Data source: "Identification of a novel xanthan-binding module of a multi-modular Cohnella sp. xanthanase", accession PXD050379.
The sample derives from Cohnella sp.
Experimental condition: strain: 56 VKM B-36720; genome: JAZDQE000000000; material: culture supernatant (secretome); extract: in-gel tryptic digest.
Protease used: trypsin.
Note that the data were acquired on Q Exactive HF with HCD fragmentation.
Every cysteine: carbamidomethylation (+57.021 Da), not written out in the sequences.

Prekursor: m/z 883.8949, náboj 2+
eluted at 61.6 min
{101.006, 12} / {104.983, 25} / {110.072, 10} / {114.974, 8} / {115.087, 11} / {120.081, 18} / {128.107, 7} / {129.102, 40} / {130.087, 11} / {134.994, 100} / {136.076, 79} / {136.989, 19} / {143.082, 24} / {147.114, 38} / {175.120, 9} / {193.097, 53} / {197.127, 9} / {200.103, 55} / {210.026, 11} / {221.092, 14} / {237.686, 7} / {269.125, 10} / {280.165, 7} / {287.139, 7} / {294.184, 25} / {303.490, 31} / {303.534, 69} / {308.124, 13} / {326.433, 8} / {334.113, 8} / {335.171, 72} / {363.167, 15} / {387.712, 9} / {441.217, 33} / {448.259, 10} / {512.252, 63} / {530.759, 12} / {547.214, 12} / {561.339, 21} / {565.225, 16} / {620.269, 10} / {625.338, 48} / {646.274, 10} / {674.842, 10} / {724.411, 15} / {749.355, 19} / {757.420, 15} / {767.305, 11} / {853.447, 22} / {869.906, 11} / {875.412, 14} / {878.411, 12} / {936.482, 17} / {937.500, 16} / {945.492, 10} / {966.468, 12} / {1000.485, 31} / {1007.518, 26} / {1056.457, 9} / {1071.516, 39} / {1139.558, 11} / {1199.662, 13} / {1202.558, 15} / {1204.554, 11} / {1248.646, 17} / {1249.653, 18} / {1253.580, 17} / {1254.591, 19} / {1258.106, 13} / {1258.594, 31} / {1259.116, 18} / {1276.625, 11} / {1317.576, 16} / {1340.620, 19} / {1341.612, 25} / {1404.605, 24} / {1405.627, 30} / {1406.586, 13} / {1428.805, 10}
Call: AAGYSDMAM(ox)EVLAM(ox)FK
Estimated confidence: 0.99
Close rivals: none found
PTMs: oxidation on M9 and oxidation on M14
Molecular formula: C76H119N17O25S3
Mass error: +1.5 ppm
Matched intensity: 51%
Bonds covered: 14 of 15
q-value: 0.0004
Measured neutral mass: 1765.775 Da
Peak labels: 136.076 = imm(Y), 335.171 = a4, 512.252 = y4, 200.103 = b3, 625.338 = y5, 129.102 = y1-H2O, 1071.516 = y9, 147.114 = y1, 441.217 = y3, 1000.485 = y8, 1007.518 = y9-CH4SO, 1341.612 = y12-CH4SO isotope, 294.184 = y2, 143.082 = b2, 1404.605 = y12, 853.447 = y7, 561.339 = y5-CH4SO, 1340.620 = y12-CH4SO, 120.081 = imm(F), 936.482 = y8-CH4SO, 565.225 = b6, 1317.576 = y11, 724.411 = y6, 363.167 = b4, 1202.558 = y10, 308.124 = int(GYS), 547.214 = b6-H2O, 115.087 = a2, 130.087 = y1-NH3, 767.305 = b8